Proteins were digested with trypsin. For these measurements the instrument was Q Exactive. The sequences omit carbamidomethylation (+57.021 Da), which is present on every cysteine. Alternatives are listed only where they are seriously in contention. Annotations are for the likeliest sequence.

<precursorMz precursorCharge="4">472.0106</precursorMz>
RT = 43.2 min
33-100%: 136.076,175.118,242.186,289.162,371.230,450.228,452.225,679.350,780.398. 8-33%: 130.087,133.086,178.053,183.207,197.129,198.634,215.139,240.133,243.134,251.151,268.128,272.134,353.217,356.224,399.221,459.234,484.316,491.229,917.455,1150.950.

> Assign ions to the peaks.
imm(Y) = 136.076, y1 = 175.118, EI-CO internal = 215.139, b2 = 242.186, EI internal = 243.134, IH internal = 251.151, y2-NH3 = 272.134, y2 = 289.162, b3-H2O = 353.217, b3 = 371.230, y7-H2O++ = 450.228, y3 = 452.225, y7++ = 459.234, b4 = 484.316, y5 = 679.350, y6 = 780.398, y7 = 917.455

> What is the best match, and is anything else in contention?
LKEILEEIHTNLYNR (firm)

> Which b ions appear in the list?
b2, b3 and b4.

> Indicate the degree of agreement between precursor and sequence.
The m/z calculates to 472.0099, so the error is +1.5 ppm.